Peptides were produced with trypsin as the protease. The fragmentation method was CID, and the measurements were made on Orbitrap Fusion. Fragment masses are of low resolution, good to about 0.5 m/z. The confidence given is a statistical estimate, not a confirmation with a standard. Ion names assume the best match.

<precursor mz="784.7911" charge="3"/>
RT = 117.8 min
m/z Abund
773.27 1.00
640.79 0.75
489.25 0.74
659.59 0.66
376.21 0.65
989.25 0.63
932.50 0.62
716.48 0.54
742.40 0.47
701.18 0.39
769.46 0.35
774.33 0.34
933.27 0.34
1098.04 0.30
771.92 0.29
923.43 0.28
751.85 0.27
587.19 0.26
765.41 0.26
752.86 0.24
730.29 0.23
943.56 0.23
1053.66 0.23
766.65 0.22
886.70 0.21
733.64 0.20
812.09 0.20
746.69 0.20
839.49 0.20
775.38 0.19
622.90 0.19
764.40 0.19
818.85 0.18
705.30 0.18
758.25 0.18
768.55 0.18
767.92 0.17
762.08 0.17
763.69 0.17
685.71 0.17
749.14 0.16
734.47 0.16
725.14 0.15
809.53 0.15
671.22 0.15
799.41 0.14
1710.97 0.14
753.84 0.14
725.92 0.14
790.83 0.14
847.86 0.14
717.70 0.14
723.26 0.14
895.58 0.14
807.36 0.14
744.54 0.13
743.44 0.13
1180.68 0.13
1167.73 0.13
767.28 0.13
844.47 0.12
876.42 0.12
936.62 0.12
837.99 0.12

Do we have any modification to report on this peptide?
Yes. Reportable: a TMT 6/10/11-plex tag on the N-terminus, acetylation on K16 and a TMT 6/10/11-plex tag on K18.

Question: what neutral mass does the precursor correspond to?
With 1.00728 as the proton mass, (m/z − 1.00728) × 3 = 2351.351 Da.

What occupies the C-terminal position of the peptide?
K = lysine.

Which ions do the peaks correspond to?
{"y1": 376.21, "y2": 489.25, "b10++": 640.79, "y3": 659.59, "b4": 671.22, "b11++": 705.30, "y4": 716.48, "b5": 742.40, "b5 iso1": 743.44, "y5": 773.27, "y5 iso1": 774.33, "b13++": 790.83, "b14++": 818.85, "b6": 839.49, "b15++": 847.86, "y6": 886.70, "b16-H2O++": 923.43, "b16++": 932.50, "b7-H2O": 936.62, "y7": 943.56, "b17++": 989.25, "b8": 1053.66, "b9 or y9-H2O": 1167.73}

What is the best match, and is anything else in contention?
(+229.16)-VNVEAPDVNLEGLGGK(+42.01)LK(+229.16) [firm]

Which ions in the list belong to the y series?
y1, y2, y3, y4, y5, y6 and y7.